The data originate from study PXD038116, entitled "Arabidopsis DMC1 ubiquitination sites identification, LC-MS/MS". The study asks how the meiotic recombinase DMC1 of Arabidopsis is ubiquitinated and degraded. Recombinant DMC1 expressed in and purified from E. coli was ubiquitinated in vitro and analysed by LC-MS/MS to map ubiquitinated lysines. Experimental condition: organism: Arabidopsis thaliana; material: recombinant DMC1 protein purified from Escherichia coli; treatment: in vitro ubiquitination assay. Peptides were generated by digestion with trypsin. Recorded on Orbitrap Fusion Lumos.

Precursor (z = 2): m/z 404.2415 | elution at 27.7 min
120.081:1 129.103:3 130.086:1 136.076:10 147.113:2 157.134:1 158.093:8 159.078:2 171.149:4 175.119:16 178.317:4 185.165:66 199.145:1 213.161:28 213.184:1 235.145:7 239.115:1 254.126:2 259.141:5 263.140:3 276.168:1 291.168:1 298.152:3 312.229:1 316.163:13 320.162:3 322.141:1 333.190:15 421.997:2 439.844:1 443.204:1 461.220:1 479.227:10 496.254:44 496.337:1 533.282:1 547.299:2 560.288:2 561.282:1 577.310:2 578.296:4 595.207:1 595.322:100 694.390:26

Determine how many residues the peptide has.
A total of 7 residues.

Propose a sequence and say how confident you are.
IVVYGTR
Probability correct: 0.99

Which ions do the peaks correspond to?
136.076 is Y immonium, 158.093 is y1-NH3, 159.078 is GT internal, 171.149 is VV-CO internal, 175.119 is y1, 185.165 is a2, 199.145 is VV internal, 213.161 is b2, 235.145 is VY-CO internal, 259.141 is y2-NH3, 263.140 is VY internal, 276.168 is y2, 312.229 is b3, 316.163 is y3-NH3, 320.162 is VYG internal, 322.141 is YGT internal, 333.190 is y3, 479.227 is y4-NH3, 496.254 is y4, 577.310 is y5-H2O, 578.296 is y5-NH3, 595.322 is y5, 694.390 is y6

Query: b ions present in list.
b2 and b3.

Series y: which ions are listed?
y1, y2, y3, y4, y5 and y6.

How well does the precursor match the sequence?
+4.2 ppm, based on a calculated m/z of 404.2398.

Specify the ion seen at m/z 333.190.
Peak m/z 333.190 -> y3: the last 3 residues (GTR), charge 1+.